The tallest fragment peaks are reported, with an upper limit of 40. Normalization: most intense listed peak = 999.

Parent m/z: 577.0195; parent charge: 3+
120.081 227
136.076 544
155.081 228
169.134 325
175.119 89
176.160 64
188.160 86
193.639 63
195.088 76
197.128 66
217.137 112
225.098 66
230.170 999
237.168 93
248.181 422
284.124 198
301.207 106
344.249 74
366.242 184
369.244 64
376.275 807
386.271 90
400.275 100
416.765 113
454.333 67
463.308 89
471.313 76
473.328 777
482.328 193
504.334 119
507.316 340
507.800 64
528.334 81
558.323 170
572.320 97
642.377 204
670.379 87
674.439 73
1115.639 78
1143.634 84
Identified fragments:
* 376.275 = y1
* 473.328 = y2
* 237.168 = y2^2+
* 386.271 = b1
* 193.639 = b1^2+
* 507.800 = b7^2+
* 1143.634 = b8
* 572.320 = b8^2+
* 1115.639 = y8-H2O
* 558.323 = y8-H2O^2+
* 482.328 = b2-NH3
* 284.124 = internal PGE
* 136.076 = Imm-Y
* 230.170 = intact tag
Best hit: [+229.1629]-RIPYTPGEIPK[+229.1629] [0.99]
Elemental formula: C75[13C]8H135N17[15N]2O20
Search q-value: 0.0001
From protein: UDP-glucose 6-dehydrogenase (Ugdh, O70475)
Position in protein: 470-480
Residues whose order the peaks leave open: I2-G7

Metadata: The origin of the sample is Mus musculus. Conditions of this sample: material: liver. Digestion enzyme: trypsin. The measurements were made on Q Exactive HF.